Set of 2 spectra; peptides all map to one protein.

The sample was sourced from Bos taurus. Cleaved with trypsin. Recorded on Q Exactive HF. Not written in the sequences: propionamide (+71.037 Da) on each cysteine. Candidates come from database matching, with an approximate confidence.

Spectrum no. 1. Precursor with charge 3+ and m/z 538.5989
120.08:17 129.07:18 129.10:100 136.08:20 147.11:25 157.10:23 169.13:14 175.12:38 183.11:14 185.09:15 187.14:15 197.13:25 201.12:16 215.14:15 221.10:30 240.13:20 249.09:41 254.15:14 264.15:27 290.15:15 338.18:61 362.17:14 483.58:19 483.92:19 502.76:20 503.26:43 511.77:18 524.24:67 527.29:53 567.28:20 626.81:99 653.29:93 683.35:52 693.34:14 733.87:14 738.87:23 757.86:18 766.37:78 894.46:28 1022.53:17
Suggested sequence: M[+15.9949]TITEQKLEGEYR
Est. probability: 99%
Peak annotations: y10^2 626.81 | y5 653.29 | y6 766.37 | y4 524.24 | y2 338.18 | y11^2 683.35 | y8-17^2 503.26 | b2 249.09 | y1 175.12 | a2 221.10 | y7 894.46 | internal TI-18 197.13 | imm. Y 136.08 | y9-18^2 567.28 | y8-18^2 502.76 | y8^2 511.77 | y8 1022.53 | internal TI-28 187.14 | b2-64 185.09 | internal TI 215.14 | b3 362.17 | y12^2 733.87

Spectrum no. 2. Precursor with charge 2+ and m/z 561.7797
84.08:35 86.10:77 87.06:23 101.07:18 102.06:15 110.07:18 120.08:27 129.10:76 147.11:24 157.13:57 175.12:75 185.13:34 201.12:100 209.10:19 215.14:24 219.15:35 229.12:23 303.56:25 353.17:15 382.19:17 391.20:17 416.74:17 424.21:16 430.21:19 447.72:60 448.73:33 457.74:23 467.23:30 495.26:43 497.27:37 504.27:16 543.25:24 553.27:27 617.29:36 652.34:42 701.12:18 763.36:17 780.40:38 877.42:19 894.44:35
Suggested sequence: DLNQGKYER
Est. probability: 99%
Peak annotations: a2 201.12 | imm. L/I 86.10 | y1 175.12 | y7^2 447.72 | y8-18^2 495.26 | y5 652.34 | y6 780.40 | imm. K-17 84.08 | y7 894.44 | y3 467.23 | p-17^2 553.27 | b2 229.12 | imm. N 87.06 | y7-17 877.42 | imm. Q 101.07 | y6-17^2 382.19 | y8^2 504.27 | imm. E 102.06

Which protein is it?
ATP binding cassette subfamily D member 3 (ABCD3, A0A3Q1LG95).

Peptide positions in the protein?
MTITEQKLEGEYR (254-266), DLNQGKYER (400-408).

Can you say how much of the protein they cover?
The peptides include 22 of the 659 residues of the protein (3%).